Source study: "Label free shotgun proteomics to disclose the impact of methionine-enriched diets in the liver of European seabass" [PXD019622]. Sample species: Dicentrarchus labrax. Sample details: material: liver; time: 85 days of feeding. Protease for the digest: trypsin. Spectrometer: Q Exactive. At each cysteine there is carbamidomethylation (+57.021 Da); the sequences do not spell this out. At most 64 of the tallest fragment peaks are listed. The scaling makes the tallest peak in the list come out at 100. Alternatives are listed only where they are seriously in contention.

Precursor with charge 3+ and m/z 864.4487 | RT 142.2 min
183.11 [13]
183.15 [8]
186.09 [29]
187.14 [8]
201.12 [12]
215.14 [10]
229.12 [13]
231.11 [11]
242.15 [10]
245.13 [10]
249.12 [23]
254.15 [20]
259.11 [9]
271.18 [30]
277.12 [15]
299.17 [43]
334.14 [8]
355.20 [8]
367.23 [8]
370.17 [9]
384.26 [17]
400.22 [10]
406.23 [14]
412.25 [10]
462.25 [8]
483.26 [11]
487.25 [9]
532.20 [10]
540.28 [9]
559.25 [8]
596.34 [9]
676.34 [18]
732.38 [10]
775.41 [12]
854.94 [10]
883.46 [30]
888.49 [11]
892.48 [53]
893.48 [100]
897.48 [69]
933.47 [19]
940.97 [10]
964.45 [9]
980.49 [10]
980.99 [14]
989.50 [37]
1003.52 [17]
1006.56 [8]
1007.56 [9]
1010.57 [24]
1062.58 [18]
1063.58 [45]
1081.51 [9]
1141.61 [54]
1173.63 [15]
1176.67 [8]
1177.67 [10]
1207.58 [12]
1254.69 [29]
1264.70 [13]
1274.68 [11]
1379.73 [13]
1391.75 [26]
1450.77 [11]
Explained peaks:
  186.09 b3
  242.15 int. GAL
  271.18 a4
  299.17 b4
  384.26 a5
  412.25 b5
  540.28 y4
  596.34 b7-H2O
  854.94 y14²⁺
  883.46 b10
  897.48 y7
  940.97 y16²⁺
  980.99 y17-NH3²⁺
  989.50 y17²⁺
  1010.57 y8
  1141.61 y9
  1254.69 y10
  1391.75 y11
Leading candidate: GGALLTTPN(deam)GPGYHIMLPFITTYR
Chance of being right: 95%
Modified residues: deamidation on N9
Formula: C120H183N29O33S
Calculated monoisotopic mass: 2590.3254 Da
Error: -0.4 ppm
Matched intensity: 40%
Bonds covered: 12 of 23
Source protein: Erlin-1 (erlin1, A0A8C4DJ37)
Location: 39-62
Protein's organism: Dicentrarchus labrax